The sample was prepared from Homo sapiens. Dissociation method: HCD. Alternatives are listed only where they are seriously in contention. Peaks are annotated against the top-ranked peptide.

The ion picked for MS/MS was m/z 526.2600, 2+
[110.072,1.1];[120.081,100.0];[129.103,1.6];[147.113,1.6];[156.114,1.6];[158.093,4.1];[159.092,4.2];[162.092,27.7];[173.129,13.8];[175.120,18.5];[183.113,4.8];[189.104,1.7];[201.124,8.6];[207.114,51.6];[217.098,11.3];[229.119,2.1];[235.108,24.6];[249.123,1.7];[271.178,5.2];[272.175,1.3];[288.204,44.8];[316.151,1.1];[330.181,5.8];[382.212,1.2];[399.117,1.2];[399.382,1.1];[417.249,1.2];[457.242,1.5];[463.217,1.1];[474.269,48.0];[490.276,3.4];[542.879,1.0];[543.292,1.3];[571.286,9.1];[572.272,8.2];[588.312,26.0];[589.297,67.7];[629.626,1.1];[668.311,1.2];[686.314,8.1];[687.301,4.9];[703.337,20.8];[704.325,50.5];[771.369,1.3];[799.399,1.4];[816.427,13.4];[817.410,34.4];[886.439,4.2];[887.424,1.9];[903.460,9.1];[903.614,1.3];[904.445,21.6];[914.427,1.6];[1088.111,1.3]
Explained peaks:
120.081 imm(F)
158.093 y1-NH3
173.129 SL-CO internal
175.120 y1
183.113 SL-H2O internal
201.124 SL internal
207.114 a2
217.098 b2-H2O
229.119 LD internal
235.108 b2
271.178 y2-NH3
288.204 y2
316.151 SLD internal
330.181 b3-H2O
417.249 y3
457.242 y4-NH3
463.217 b4
474.269 y4
571.286 y5-H2O
572.272 y5-NH3
589.297 y5
686.314 y6-H2O
687.301 y6-NH3
704.325 y6
799.399 y7-H2O
817.410 y7
886.439 y8-H2O
887.424 y8-NH3
904.445 y8
Peptide candidates: {"FSLDN[Deamidated]GELR": "99%"}
Observed mass: 1050.505 Da